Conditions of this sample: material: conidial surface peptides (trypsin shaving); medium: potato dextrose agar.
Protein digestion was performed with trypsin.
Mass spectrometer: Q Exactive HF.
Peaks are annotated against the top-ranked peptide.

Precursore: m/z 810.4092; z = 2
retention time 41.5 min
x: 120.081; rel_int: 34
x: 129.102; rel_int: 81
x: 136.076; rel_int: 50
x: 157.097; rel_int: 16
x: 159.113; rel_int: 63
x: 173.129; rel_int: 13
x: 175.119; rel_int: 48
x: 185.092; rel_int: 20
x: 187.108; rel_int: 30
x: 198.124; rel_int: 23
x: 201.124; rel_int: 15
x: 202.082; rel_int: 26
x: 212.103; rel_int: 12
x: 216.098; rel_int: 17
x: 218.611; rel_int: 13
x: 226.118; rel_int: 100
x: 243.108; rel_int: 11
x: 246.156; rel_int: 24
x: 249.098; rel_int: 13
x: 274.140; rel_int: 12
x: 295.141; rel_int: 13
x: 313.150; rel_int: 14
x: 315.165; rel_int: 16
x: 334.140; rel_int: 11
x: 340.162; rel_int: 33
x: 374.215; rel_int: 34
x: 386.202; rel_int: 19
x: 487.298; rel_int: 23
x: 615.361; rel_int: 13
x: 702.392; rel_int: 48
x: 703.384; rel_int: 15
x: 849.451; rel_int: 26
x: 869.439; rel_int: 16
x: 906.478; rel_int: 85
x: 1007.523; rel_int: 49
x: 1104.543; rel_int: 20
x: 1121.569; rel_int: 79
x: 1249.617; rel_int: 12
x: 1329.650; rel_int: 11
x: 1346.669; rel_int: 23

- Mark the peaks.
  175.119: y1, 246.156: y2, 374.215: y3, 487.298: y4, 615.361: y5, 702.392: y6, 849.451: y7, 906.478: y8, 1007.523: y9, 1121.569: y10, 1249.617: y11, 1346.669: y12, 187.108: b2, 274.140: b3, 1104.543: y10-NH3, 1329.650: y12-NH3, 159.113: a2, 157.097: int(SP-CO), 185.092: int(SP), 198.124: int(PQ-CO), 216.098: int(NT), 226.118: int(PQ), 243.108: int(QN), 295.141: int(SPQ-H2O), 313.150: int(SPQ), 340.162: int(PQN), 120.081: imm F

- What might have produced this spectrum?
  SVSPQNTGFSQIQAR
Certainty: confident, 99%
Other possibilities: none found

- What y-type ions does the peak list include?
  y1, y2, y3, y4, y5, y6, y7, y8, y9, y10, y11 and y12.

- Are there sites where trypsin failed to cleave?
  Zero.